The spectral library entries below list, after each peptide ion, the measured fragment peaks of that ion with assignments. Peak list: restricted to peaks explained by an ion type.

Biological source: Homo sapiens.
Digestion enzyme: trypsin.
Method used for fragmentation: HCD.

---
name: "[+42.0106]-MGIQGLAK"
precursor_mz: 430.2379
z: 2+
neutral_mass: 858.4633
ms2:
  686.418: 1000  # y7
  629.398: 69  # y6
  529.243: 35  # b5
  516.314: 408  # y5
  511.231: 35  # b5-H2O
  499.287: 353  # y5-NH3
  421.233: 56  # prec-H2O++
  388.255: 280  # y4
  370.208: 68  # internal-QGLA
  356.192: 106  # internal-GIQG
  344.164: 34  # b3
  331.234: 52  # y3
  316.169: 61  # a3
  299.171: 140  # internal-GIQ
  242.150: 32  # internal-IQ
  231.080: 88  # b2
  218.150: 165  # y2
  200.139: 32  # y2-H2O
  186.087: 39  # internal-QG
  174.058: 288  # b1
  171.113: 105  # internal-GI
  147.113: 107  # y1
  146.063: 539  # a1
  143.118: 363  # internal-GI-CO
  130.086: 46  # y1-NH3
  129.102: 106  # y1-H2O
Confidence: 99%

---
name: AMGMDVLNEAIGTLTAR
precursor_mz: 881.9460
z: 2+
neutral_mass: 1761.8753
ms2:
  1560.800: 84  # y15
  1372.744: 311  # y13
  1257.716: 225  # y12
  1158.647: 920  # y11
  1141.626: 59  # y11-NH3
  1045.563: 1000  # y10
  1028.544: 64  # y10-NH3
  961.413: 52  # b9
  944.386: 45  # b9-NH3
  931.520: 362  # y9
  913.507: 45  # y9-H2O
  802.477: 545  # y8
  731.440: 373  # y7
  718.327: 73  # b7
  618.357: 819  # y6
  605.242: 138  # b6
  577.247: 76  # a6
  561.335: 118  # y5
  506.170: 158  # b5
  488.161: 134  # b5-H2O
  460.287: 127  # y4
  435.136: 131  # internal-MGMD
  403.164: 73  # internal-GMDV
  347.204: 154  # y3
  304.096: 141  # internal-GMD
  260.106: 303  # b3
  246.156: 67  # y2
  203.085: 113  # b2
  189.069: 44  # internal-MG
  175.119: 74  # y1
  175.090: 127  # a2
Confidence: 99%

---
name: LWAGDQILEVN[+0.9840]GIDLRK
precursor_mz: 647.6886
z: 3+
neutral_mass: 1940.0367
ms2:
  1157.657: 380  # y10
  1044.571: 382  # y9
  915.524: 452  # y8
  821.444: 409  # y15++
  816.458: 1000  # y7
  785.926: 165  # y14++
  701.431: 529  # y6
  416.298: 631  # y3
  372.151: 285  # internal-AGDQ
  301.115: 198  # internal-GDQ
  300.171: 612  # b2
  272.177: 675  # a2
  244.093: 331  # internal-DQ
  243.134: 193  # internal-LE
  159.092: 352  # imm W
  147.113: 612  # y1
  130.086: 362  # y1-NH3
  129.103: 464  # y1-H2O
  102.056: 232  # imm E
  101.072: 196  # imm Q
Confidence: 99%